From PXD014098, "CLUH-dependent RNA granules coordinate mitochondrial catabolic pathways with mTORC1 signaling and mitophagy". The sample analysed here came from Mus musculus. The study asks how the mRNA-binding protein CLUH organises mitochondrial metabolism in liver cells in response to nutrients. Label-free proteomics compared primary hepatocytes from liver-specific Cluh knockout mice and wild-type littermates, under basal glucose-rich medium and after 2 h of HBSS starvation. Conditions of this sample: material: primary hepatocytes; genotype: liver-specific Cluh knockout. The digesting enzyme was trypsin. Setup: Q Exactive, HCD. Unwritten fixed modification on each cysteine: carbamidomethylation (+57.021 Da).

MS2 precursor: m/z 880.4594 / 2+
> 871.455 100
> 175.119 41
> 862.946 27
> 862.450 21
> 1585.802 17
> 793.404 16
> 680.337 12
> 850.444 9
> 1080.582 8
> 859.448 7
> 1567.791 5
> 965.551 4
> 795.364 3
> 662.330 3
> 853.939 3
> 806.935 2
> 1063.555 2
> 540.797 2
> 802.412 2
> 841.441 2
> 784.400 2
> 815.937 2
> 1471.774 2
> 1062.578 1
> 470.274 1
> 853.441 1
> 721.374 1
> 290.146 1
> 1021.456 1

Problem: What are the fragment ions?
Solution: 175.119 is y1 +R | 290.146 is y2 +D | 680.337 is y5 +LYN | 795.364 is y6 +D | 1021.456 is y8 +PE | 815.937 is y13^2 | 470.274 is b4 | 965.551 is b8 | 1080.582 is b9 +D | 540.797 is b9^2 | 1585.802 is b13 | 793.404 is b13^2 | 662.330 is y5-H2O | 806.935 is y13-H2O^2 | 1062.578 is b9-H2O | 1063.555 is b9-NH3 | 1567.791 is b13-H2O | 784.400 is b13-H2O^2 | 871.455 is parent-H2O^2

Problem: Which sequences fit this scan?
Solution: EAIRRLPEDLYNDR (confident)

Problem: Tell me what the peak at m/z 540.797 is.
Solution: At m/z 540.797 the ion is b9^2, which denotes the first 9 residues (EAIRRLPED), charge 2+.